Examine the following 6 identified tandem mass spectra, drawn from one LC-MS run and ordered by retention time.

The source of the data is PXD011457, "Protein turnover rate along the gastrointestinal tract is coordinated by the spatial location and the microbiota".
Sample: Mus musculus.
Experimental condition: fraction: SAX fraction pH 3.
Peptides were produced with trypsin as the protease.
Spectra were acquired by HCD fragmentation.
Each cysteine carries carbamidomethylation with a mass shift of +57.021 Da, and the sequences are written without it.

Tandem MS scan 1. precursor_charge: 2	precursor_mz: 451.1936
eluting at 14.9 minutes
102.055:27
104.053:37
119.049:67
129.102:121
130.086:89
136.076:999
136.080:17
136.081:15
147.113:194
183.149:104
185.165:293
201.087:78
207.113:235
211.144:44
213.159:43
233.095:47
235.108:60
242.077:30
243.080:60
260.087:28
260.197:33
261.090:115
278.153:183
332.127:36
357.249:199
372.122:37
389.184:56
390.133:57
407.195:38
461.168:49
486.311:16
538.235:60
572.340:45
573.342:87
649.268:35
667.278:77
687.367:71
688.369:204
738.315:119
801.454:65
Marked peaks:
147.113,y1
278.153,y2
407.195,y3
538.235,y4
667.278,y5
738.315,y6
235.108,b2
129.102,y1-H2O
130.086,y1-NH3
389.184,y3-H2O
649.268,y5-H2O
207.113,a2
201.087,internal-AE
233.095,internal-EM-CO
243.080,internal-EM-H2O
261.090,internal-EM
332.127,internal-AEM
372.122,internal-EME-H2O
390.133,internal-EME
461.168,internal-AEME
102.055,immonium E
104.053,immonium M
136.076,immonium Y
Call: YAEMEMK
Posterior probability: 0.99
Modifications: none
Chemical formula: C38H60N8O13S2
Monoisotopic mass: 900.3721 Da
Precursor mass error: +0.6 ppm
Taxon: Mus musculus
Observed mass: 900.373 Da
Residues the ladder does not order: none

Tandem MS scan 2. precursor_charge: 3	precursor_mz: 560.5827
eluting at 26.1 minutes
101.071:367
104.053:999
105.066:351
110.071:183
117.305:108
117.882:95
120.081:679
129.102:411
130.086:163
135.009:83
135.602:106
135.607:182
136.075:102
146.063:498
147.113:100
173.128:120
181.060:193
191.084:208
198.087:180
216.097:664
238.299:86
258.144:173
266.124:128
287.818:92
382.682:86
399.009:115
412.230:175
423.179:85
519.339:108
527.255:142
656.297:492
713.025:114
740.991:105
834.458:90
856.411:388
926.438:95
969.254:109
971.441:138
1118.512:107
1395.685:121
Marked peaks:
147.113,y1
412.230,y3
527.255,y4
656.297,y5
856.411,y7
971.441,y8
1118.512,y9
129.102,y1-H2O
130.086,y1-NH3
258.144,y2-NH3
191.084,a2
198.087,internal-SQ-H2O
216.097,internal-SQ
266.124,internal-HQ
101.071,immonium Q
104.053,immonium M
110.071,immonium H
120.081,immonium F
Call: MSQSQFDSLEDHQK
Posterior probability: 0.99
Modifications: none
Chemical formula: C69H106N20O27S
Monoisotopic mass: 1678.7257 Da
Precursor mass error: +0.3 ppm
Taxon: Mus musculus
Observed mass: 1678.726 Da
Residues the ladder does not order: M1-Q5, S8-L9, H12-Q13

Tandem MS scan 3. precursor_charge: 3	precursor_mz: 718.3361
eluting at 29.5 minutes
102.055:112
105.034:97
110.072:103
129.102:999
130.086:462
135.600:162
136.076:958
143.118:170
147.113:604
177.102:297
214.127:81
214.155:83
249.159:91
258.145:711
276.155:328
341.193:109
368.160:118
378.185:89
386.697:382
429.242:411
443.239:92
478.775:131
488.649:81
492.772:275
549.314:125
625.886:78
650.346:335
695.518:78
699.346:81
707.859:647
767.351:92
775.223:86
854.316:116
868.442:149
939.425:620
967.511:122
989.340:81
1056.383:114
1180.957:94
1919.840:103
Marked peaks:
147.113,y1
276.155,y2
854.316,y7
1056.383,y9
386.697,b6++
443.239,b7++
492.772,b8++
549.314,b9++
650.346,b11++
707.859,b12++
939.425,b16++
129.102,y1-H2O
130.086,y1-NH3
258.145,y2-H2O
378.185,b6-NH3++
868.442,b7-NH3
967.511,b8-NH3
699.346,b12-NH3++
102.055,immonium E
Call: RREAVCIVLSDDTCSDEK
Posterior probability: 0.90
Modifications: only the fixed ones
Chemical formula: C85H145N27O34S2
Monoisotopic mass: 2151.9889 Da
Precursor mass error: -1.1 ppm
Taxon: Mus musculus
Observed mass: 2151.986 Da
Residues the ladder does not order: R1-C6, S10-D11, T13-D16

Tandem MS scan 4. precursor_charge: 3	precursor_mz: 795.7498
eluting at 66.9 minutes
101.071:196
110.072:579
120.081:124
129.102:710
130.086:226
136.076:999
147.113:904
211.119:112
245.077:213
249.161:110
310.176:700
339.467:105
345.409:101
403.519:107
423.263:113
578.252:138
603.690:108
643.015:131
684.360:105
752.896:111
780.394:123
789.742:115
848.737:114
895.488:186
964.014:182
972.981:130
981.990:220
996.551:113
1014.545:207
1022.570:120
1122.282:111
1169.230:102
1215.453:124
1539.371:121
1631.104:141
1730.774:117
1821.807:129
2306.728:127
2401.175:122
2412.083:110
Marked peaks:
147.113,y1
310.176,y2
423.263,y3
895.488,y16++
964.014,y17++
1014.545,y18++
245.077,b2
780.394,b14++
981.990,b18++
129.102,y1-H2O
130.086,y1-NH3
578.252,b5-H2O
972.981,b18-H2O++
789.742,p-H2O+++
101.071,immonium Q
110.072,immonium H
120.081,immonium F
136.076,immonium Y
Call: EDITHSAQHALRLSAFGQIYK
Posterior probability: 0.90
Modifications: none
Chemical formula: C106H165N31O32
Monoisotopic mass: 2384.2237 Da
Precursor mass error: +1.6 ppm
Taxon: Mus musculus
Observed mass: 2384.228 Da
Residues the ladder does not order: E1-D2, S6-S14, A15-Q18

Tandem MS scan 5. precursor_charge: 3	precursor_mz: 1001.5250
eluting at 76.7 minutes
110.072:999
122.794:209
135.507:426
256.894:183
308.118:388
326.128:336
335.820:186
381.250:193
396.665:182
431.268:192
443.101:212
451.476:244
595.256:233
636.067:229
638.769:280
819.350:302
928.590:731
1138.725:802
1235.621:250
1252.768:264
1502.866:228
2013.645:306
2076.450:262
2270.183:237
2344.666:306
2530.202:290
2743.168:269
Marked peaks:
431.268,y4
928.590,y9
1138.725,y11
1252.768,y12
326.128,b3
595.256,b10++
638.769,b11++
819.350,b14++
308.118,b3-H2O
110.072,immonium H
Call: GMHPNKEEHESFVDINPLTGIILRGAK
Posterior probability: 0.90
Modifications: none
Chemical formula: C132H212N38O40S
Monoisotopic mass: 3001.5444 Da
Precursor mass error: +2.9 ppm
Taxon: Mus musculus
Observed mass: 3001.553 Da
Residues the ladder does not order: G1-H3, P4-E10, F12-D14, P17-L18, T19-L23, R24-K27

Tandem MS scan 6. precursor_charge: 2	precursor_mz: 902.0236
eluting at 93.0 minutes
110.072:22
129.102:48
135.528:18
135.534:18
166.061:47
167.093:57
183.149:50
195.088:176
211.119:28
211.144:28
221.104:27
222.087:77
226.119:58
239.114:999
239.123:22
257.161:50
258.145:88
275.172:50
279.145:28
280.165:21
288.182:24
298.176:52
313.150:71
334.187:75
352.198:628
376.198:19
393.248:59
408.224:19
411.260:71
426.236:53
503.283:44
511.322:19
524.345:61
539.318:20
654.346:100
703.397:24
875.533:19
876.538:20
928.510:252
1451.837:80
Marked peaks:
275.172,y2
503.283,y4
703.397,y6
928.510,y8
1451.837,y13
239.114,b2
352.198,b3
875.533,b8
129.102,y1-H2O
257.161,y2-H2O
258.145,y2-NH3
221.104,b2-H2O
334.187,b3-H2O
211.119,a2
183.149,internal-LP-CO
211.144,internal-LP
226.119,internal-PQ
280.165,internal-PLS-H2O
298.176,internal-PLS
313.150,internal-PQS
411.260,internal-LPLS
426.236,internal-LPQS
524.345,internal-PLSLL
539.318,internal-PQSLL
654.346,internal-PQSLLD
110.072,immonium H
876.538,b8 iso1
Call: THLPLSLLPQSLLDQK
Posterior probability: 0.90
Modifications: none
Chemical formula: C82H139N21O24
Monoisotopic mass: 1802.0302 Da
Precursor mass error: +1.4 ppm
Observed mass: 1802.033 Da
Residues the ladder does not order: T1-H2, P4-L8, P9-Q10, S11-L12, L13-D14, Q15-K16